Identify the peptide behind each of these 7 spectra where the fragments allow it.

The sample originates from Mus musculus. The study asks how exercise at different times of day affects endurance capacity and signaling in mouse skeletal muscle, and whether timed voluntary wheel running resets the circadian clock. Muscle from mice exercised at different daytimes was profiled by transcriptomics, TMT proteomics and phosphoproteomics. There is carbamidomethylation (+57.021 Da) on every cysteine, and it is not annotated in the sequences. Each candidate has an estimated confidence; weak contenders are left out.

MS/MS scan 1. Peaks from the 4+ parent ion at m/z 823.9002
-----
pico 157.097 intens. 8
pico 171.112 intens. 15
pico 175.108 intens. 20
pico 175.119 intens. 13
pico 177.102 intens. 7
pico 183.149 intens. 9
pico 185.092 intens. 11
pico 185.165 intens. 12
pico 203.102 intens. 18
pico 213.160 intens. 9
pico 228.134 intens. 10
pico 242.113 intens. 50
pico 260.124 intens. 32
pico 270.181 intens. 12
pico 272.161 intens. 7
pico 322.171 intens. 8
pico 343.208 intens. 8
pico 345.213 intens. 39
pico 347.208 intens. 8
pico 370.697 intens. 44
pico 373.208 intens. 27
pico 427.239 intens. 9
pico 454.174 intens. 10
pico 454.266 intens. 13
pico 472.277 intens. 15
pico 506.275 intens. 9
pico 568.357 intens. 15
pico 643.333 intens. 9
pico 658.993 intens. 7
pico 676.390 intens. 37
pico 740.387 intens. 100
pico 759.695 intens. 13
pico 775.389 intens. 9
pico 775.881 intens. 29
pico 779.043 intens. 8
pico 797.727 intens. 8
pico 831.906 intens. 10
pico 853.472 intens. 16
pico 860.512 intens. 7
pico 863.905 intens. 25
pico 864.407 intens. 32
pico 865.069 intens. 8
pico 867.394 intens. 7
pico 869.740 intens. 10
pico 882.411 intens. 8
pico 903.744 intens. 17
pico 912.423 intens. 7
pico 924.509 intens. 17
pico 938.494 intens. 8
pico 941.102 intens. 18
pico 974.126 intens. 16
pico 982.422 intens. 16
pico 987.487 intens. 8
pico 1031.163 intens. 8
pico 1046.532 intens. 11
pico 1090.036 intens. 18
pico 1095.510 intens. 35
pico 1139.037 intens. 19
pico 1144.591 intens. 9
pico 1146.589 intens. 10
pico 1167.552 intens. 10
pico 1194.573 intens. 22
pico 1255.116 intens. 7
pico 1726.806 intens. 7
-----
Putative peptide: TTGIVLDSGDGVTHNVPIY[Phospho]EGYALPHAIM[Oxidation]R
ID confidence: good
Chemical formula: C142H223N38O48PS
Calculated monoisotopic mass: 3291.5635 Da
Fragment ions:
740.39,y6
242.11,b3-18
370.70,y6(2+)
345.21,a4
676.39,y6-64
260.12,b3
864.41,y14(2+) iso1
373.21,b4
863.91,y14(2+)
175.11,a2
1139.04,y19(2+)
203.10,b2
941.10,y25(3+)
924.51,y8
974.13,y26(3+)
853.47,y7
472.28,b5
171.11,int. GI
759.70,y19(3+)
175.12,y1
454.27,b5-18
185.17,int. IV-28
270.18,int. GIV
185.09,b2-18
831.91,y14-64(2+)
454.17,int. PIY[Phospho]
1167.55,y20(2+)
643.33,y5
427.24,y7(2+)
213.16,int. IV
1144.59,y10
506.28,y4
157.10,int. GV
322.17,y5(2+)
865.07,y23(3+)
860.51,y8-64
1726.81,y14
272.16,int. TGI

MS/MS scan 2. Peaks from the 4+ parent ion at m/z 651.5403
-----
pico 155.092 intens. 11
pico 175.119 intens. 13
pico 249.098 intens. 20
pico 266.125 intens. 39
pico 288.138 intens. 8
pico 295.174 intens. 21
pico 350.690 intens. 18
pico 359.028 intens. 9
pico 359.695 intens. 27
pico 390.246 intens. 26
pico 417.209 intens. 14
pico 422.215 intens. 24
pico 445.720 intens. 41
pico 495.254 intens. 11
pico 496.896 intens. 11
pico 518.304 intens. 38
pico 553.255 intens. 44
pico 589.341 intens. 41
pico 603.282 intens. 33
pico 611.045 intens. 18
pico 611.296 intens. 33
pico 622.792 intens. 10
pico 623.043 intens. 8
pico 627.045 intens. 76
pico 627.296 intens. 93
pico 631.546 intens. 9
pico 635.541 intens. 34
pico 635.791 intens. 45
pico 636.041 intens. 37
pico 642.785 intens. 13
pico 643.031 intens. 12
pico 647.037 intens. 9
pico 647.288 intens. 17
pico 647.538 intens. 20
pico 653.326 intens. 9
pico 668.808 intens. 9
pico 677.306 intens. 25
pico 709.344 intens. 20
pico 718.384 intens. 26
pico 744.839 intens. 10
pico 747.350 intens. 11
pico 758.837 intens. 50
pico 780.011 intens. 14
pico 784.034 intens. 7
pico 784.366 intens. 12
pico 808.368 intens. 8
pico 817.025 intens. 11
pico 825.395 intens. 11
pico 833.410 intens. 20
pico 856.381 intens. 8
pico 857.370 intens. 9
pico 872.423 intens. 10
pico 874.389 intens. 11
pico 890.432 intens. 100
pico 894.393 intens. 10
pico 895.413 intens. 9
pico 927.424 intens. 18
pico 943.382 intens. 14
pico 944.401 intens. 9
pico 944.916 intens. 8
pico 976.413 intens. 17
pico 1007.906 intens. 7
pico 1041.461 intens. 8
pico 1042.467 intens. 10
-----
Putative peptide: HQGVMVGM[Oxidation]GQKDS[Phospho]YVGDEAQSKR
ID confidence: firm
Chemical formula: C103H168N33O40PS2
Calculated monoisotopic mass: 2602.1305 Da
Fragment ions:
890.43,y8
627.30,precursor-98(4+) iso1
627.05,precursor-98(4+)
758.84,b14-98(2+)
635.79,precursor-64(4+) iso1
553.26,b5
445.72,y8(2+)
589.34,y5
266.13,b2
518.30,y4
636.04,precursor-64(4+) iso2
635.54,precursor-64(4+)
611.30,y11-98(2+)
359.70,y6(2+)
390.25,y3
718.38,y6
677.31,b13-98(2+)
422.22,b4
295.17,y5(2+)
709.34,b7
833.41,y7
647.54,precursor-17(4+) iso1
249.10,b2-17
350.69,y6-18(2+)
927.42,y17-98(2+)
647.29,precursor-17(4+)
976.41,y17(2+)
780.01,y21(3+)
943.38,b17(2+)
417.21,y7(2+)
175.12,y1
495.25,y9(2+)
825.40,y15-98(2+)
874.39,y15(2+)
894.39,b17-98(2+)
1042.47,b10 iso1
872.42,y8-18
857.37,b8 iso1
647.04,precursor-18(4+)
668.81,y12-98(2+)
856.38,b8
1041.46,b10
808.37,b15-98(2+)
288.14,int. GVM
1007.91,b18(2+)

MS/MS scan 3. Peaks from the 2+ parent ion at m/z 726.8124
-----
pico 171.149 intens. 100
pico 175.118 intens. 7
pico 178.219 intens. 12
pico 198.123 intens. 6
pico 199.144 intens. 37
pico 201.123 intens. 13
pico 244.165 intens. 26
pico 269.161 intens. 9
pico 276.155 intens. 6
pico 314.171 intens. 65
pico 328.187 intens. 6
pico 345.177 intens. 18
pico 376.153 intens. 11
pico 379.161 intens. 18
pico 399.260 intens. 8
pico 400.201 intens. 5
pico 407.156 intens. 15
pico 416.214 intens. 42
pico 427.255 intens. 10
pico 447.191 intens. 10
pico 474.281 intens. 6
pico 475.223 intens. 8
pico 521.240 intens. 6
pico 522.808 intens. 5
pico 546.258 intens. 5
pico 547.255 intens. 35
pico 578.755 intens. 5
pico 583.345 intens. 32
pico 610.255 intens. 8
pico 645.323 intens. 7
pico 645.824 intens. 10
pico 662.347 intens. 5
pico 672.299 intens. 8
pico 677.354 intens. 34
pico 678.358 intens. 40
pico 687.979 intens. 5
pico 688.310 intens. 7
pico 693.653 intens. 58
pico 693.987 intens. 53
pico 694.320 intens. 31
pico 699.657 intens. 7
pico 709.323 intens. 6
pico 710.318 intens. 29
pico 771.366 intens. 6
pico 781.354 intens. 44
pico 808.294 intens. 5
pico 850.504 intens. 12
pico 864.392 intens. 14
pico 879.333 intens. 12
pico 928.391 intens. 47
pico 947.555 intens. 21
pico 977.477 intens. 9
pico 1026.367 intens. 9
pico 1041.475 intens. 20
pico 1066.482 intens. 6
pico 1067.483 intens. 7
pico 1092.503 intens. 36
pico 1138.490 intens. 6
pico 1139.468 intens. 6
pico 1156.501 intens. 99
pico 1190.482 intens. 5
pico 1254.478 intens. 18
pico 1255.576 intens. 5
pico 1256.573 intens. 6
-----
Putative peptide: VVDLM[Oxidation]AYMAS[Phospho]KE
ID confidence: firm
Chemical formula: C59H98N13O23PS2
Calculated monoisotopic mass: 1451.6078 Da
Protein's organism: Mus musculus
Fragment ions:
171.15,a2
1156.50,y10-98
314.17,b3
928.39,y8-98
781.35,y7-98
416.21,y4-98
199.14,b2
547.26,y5-98
710.32,y6-98
1041.48,y9-98
345.18,y3-98
1254.48,y10
879.33,y7
376.15,int. DLM[Oxidation]
447.19,int. DLM[Oxidation]A
427.26,b4
1026.37,y8
399.26,a4
475.22,int. VDLM[Oxidation]
645.32,b6
1256.57,y11-98 iso1
521.24,y9-98(2+)
276.16,y2
328.19,int. VDL
1255.58,y11-98
808.29,y6
578.76,y10-98(2+)
1190.48,y10-64

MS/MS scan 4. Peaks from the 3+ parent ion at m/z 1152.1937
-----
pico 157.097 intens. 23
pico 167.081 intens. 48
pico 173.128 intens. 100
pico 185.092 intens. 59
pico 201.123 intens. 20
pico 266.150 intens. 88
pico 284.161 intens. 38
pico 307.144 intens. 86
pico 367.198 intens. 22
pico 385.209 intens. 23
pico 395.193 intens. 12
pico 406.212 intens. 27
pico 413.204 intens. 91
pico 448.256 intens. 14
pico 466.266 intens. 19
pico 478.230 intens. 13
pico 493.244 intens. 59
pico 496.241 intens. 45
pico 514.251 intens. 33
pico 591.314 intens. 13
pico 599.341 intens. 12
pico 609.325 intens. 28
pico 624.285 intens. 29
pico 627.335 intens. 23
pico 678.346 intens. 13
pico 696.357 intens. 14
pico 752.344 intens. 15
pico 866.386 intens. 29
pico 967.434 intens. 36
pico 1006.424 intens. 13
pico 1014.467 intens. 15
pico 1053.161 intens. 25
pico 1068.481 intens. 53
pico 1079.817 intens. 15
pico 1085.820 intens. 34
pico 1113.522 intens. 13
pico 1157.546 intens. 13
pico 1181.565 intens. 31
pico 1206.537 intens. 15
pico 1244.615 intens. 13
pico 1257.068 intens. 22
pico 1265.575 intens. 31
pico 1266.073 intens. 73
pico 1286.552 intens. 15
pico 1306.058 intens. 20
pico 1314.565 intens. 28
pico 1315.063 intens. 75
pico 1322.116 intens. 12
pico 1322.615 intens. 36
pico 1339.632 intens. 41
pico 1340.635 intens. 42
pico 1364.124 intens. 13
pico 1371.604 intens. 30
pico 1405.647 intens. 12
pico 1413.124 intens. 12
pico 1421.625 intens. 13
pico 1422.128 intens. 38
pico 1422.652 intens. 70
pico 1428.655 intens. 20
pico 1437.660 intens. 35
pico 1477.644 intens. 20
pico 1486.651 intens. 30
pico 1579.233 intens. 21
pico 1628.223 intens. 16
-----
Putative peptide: SLPSVETLGCTSVICS[Phospho]DKTGTLTTNQMSVCK
ID confidence: speculative
Also possible: SLPSVETLGCTS[Phospho]VICSDKTGTLTTNQMSVCK [speculative]; SLPSVETLGCTSVICSDKT[Phospho]GTLTTNQMSVCK [speculative]; SLPSVETLGCT[Phospho]SVICSDKTGTLTTNQMSVCK [speculative]
The doubt is over which residue is modified.
Protein's organism: Mus musculus
Fragment ions for the leading candidate:
173.13,a2
413.20,int. PSVE
266.15,int. PSV-18
307.14,y2
1315.06,y23(2+) iso1
1422.65,y25(2+) iso2
185.09,int. PS
493.24,y4
1068.48,y9
167.08,int. PS-18
1340.64,y12 iso1
1339.63,y12
284.16,int. PSV
1422.13,y25(2+) iso1
967.43,y8
1322.62,y12-17
514.25,int. PSVET
1181.57,y10
866.39,y7
624.29,y5
1314.57,y23(2+)
406.21,y3
385.21,b4
157.10,int. PS-28
627.34,int. PSVETL
367.20,b4-18
1477.64,y26-17(2+)
1306.06,y23-17(2+)
201.12,b2
466.27,b5-18
752.34,y6
696.36,b7-18
1421.63,y25(2+)
1322.12,y24-98(2+)
1413.12,y25-17(2+)

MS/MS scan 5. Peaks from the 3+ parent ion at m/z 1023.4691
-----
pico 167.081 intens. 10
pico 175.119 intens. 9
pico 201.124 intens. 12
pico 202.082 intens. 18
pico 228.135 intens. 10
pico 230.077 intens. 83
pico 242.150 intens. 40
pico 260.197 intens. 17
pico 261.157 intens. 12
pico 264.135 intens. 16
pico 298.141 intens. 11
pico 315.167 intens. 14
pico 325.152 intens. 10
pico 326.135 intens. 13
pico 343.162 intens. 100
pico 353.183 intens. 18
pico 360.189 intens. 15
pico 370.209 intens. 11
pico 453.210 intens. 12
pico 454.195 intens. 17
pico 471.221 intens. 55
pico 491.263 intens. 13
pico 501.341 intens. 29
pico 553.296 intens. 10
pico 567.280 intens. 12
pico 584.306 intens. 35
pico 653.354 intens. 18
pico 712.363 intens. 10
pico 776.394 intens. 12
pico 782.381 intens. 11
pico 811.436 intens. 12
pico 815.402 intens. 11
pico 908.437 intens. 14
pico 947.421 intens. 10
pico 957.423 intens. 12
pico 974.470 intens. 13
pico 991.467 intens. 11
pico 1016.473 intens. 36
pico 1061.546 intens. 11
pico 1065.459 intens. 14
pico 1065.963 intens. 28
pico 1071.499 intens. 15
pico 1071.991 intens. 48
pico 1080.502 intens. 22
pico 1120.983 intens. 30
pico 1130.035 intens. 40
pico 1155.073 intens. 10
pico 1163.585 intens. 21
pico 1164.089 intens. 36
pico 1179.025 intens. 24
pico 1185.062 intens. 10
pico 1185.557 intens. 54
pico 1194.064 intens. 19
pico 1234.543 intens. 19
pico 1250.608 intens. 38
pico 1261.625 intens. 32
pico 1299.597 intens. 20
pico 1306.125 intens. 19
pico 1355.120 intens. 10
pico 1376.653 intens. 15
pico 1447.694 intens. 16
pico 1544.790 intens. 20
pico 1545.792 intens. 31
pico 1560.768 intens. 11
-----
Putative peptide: NDLQLQVQSEADS[Phospho]LADAEERCDQLIK
ID confidence: firm
Chemical formula: C122H203N36O52PS
Calculated monoisotopic mass: 3067.3805 Da
Protein's organism: Mus musculus
Fragment ions:
343.16,b3
230.08,b2
471.22,b4
1130.04,y20-98(2+)
242.15,int. LQ
1250.61,y22-98(2+)
1016.47,y18-98(2+)
584.31,b5
1261.63,y10
1120.98,y19-17(2+)
501.34,y4
1065.96,y18(2+) iso1
1179.03,y20(2+)
1080.50,y19-98(2+)
1299.60,y22(2+)
1234.54,y21-17(2+)
1194.06,y21-98(2+)
202.08,a2
260.20,y2
454.20,b4-17
1447.69,y12
1376.65,y11
1065.46,y18(2+)
908.44,y16-98(2+)
315.17,a3
326.14,b3-17
957.42,y16(2+)
776.39,y6
811.44,b7
567.28,b5-17
453.21,b4-18
1061.55,y8
370.21,int. QLQ
815.40,y14-98(2+)
1560.77,y13
228.14,int. QV
325.15,b3-18
712.36,b6
1355.12,y23-17(2+)

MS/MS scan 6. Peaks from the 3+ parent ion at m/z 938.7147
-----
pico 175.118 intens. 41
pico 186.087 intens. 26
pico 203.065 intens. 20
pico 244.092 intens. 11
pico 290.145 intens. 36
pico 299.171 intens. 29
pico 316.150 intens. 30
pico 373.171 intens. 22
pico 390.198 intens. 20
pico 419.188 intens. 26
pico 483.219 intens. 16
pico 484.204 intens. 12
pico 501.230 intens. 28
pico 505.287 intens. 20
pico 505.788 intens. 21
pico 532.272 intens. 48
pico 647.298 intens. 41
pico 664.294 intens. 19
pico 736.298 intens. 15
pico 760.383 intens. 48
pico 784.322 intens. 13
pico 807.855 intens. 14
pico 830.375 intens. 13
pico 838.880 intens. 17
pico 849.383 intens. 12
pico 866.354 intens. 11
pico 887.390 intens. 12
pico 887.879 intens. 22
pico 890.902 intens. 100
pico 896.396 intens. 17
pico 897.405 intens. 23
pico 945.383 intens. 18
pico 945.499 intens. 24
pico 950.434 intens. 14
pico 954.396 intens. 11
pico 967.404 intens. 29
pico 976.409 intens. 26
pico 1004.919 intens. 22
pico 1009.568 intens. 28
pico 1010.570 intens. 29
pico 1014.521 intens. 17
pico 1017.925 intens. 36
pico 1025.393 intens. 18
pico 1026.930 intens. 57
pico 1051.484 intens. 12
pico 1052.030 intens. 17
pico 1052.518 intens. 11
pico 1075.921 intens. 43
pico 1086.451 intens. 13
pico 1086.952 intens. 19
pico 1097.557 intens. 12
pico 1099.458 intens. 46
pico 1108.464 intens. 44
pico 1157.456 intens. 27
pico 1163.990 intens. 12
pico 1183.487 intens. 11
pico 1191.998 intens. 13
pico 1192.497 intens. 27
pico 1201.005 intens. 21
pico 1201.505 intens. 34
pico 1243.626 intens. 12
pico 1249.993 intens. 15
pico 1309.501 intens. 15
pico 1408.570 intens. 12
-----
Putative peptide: SDIGQYTCDCGTDQTS[Phospho]GKLDIEDR
ID confidence: good
Also possible: SDIGQYTCDCGTDQT[Phospho]SGKLDIEDR [speculative]
The doubt is over which residue is modified.
Chemical formula: C108H173N32O50PS2
Calculated monoisotopic mass: 2813.1157 Da
Protein's organism: Mus musculus
Fragment ions for the leading candidate:
1026.93,y18-98(2+)
532.27,y4
760.38,y6
1108.46,y19-98(2+)
1075.92,y18(2+)
647.30,y5
175.12,y1
290.15,y2
1201.51,y21-98(2+) iso1
316.15,b3
299.17,int. IGQ
501.23,b5
1157.46,y19(2+)
976.41,y17-98(2+)
419.19,y3
186.09,int. GQ
945.50,y8
373.17,b4
1201.01,y21-98(2+)
203.07,b2
664.29,b6
945.38,y16(2+)
1025.39,y17(2+)
1014.52,y9-98
838.88,y15-98(2+)
896.40,y16-98(2+)
483.22,b5-18
1249.99,y21(2+)
807.86,y14(2+)
1243.63,y11-98
484.20,b5-17
244.09,int. DQ

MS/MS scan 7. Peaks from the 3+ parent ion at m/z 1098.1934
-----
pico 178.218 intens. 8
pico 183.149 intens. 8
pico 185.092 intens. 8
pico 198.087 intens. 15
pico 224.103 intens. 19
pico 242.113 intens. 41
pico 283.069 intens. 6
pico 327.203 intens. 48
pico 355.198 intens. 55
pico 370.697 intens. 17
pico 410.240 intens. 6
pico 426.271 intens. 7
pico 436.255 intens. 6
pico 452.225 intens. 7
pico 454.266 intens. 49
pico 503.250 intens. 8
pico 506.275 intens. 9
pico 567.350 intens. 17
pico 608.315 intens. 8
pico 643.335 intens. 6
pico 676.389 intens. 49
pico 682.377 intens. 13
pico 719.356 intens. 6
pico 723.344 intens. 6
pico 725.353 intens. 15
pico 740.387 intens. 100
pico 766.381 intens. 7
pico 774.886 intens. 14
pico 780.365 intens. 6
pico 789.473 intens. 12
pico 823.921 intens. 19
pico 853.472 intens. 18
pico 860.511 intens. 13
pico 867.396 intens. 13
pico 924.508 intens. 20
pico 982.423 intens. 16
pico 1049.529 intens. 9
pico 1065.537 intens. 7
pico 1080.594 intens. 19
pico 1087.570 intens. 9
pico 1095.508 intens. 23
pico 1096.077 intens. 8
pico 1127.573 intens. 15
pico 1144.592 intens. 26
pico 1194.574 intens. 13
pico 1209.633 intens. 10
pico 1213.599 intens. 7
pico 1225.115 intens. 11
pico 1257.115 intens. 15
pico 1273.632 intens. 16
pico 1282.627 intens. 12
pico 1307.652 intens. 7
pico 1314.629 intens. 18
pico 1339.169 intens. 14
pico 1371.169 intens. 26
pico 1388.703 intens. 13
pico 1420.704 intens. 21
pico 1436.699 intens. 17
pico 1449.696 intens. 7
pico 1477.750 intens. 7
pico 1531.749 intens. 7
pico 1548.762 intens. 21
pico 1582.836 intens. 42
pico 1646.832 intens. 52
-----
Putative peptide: T[Phospho]TGIVLDSGDGVTHNVPIYEGYALPHAIM[Oxidation]R
ID confidence: tentative
Also possible: TT[Phospho]GIVLDSGDGVTHNVPIYEGYALPHAIM[Oxidation]R [tentative]
The doubt is over which residue is modified.
Fragment ions for the leading candidate:
740.39,y6
355.20,b4-98
1646.83,y14
676.39,y6-64
454.27,b5-98
1582.84,y14-64
242.11,b3-98
1371.17,y25(2+)
1144.59,y10
1420.70,y26(2+)
1548.76,b16-98
924.51,y8
823.92,y14(2+)
1080.59,y10-64
853.47,y7
1314.63,y24(2+)
567.35,b6-98
1436.70,y12
370.70,y6(2+)
1273.63,y11
725.35,b15-98(2+)
1127.57,y20(2+)
1257.12,y23(2+)
1339.17,y25-64(2+)
774.89,b16-98(2+)
682.38,b7-98
1388.70,y26-64(2+)
860.51,y8-64
1282.63,y24-64(2+)
789.47,y7-64
1225.12,y23-64(2+)
1209.63,y11-64
1049.53,y18(2+)
506.28,y4
1087.57,y9
185.09,b2-98
503.25,int. PIYE
1065.54,precursor-98(3+)
1449.70,b15-98
1213.60,y22(2+)
452.23,int. VTHN
283.07,b2
723.34,int. PIYEGY
643.34,y5